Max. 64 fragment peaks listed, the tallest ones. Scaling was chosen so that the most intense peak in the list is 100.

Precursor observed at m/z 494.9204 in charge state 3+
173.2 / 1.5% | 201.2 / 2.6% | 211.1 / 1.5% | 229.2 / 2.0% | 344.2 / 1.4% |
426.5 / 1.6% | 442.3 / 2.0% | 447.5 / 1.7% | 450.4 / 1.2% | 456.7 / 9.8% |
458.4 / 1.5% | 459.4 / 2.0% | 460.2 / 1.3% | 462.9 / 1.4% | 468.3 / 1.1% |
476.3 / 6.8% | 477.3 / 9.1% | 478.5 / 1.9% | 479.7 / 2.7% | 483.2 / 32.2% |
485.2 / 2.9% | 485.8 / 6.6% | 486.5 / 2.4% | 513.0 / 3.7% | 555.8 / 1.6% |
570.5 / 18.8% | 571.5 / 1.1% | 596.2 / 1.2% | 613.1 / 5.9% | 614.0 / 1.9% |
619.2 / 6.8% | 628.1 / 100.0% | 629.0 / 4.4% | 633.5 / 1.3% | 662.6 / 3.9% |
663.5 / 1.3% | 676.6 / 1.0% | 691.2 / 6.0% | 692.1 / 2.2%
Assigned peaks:
- y11++, 628.1
- y10++, 570.5
- y8++ or y12+++, 456.7
- y9++, 513.0
- b8++, 479.7
- b2, 229.2
Call: [+27.9949]-SIDDLEEKVAHAK
Match probability: 50%
Other possibilities: S[+27.9949]IDDLEEKVAHAK [35%]
Too few site-determining ions to place the modification firmly.
Observed mass: 1481.739 Da

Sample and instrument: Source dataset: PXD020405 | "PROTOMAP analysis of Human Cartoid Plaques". Material from Homo sapiens was analysed. Recorded for this sample: material: carotid atherosclerotic plaque tissue; clinical group: carotid atherosclerosis; method: SDS-PAGE in-gel tryptic digest, label-free LC-MS/MS; fraction: gel band 14. Digest: trypsin. Ions fragmented via CID. Expect fragment mass errors of up to 0.5 m/z.